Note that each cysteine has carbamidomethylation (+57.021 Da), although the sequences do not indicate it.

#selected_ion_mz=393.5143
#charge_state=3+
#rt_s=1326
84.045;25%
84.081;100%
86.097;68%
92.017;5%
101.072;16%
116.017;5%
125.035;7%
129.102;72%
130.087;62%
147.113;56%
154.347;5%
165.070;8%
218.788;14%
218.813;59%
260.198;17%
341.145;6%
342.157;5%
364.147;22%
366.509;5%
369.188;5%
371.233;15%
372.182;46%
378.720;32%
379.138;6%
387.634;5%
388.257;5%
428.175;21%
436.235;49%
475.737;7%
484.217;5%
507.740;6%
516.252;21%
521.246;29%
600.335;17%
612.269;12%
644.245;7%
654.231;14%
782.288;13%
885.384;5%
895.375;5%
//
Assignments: y1+ = 147.113 | y2+ = 260.198 | y3+ = 388.257 | y5+ = 600.335 | y6++ = 378.720 | y7++ = 436.235 | y8++ = 516.252 | y1-H2O+ = 129.102 | y1-NH3+ = 130.087 | y3-NH3+ = 371.233 | y8-NH3++ = 507.740 | b6-NH3++ = 387.634 | precursor-CH4SO+++ = 372.182 | int PDQ = 341.145 | int DRP = 369.188 | int DRPD = 484.217 | imm(Q-NH3) = 84.045 | imm(K-NH3) = 84.081 | imm(L/I) = 86.097 | imm(Q) = 101.072
Proposed sequence: M[+15.9949]CDRPDQLK
Confidence: 0.99
PTMs: oxidation on M1 | Share of listed intensity explained: 71% | Cleavages seen: 7 of 8 | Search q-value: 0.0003 | Taxon: Drosophila melanogaster | Precursor neutral mass: 1177.521 Da | Order not shown by the fragments: P5-D6

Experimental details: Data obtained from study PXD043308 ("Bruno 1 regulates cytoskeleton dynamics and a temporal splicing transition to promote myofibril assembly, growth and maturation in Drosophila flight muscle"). The sample originates from Drosophila melanogaster. Sample conditions: material: flight muscle. Proteolysis: trypsin. Instrument: Q Exactive HF, HCD.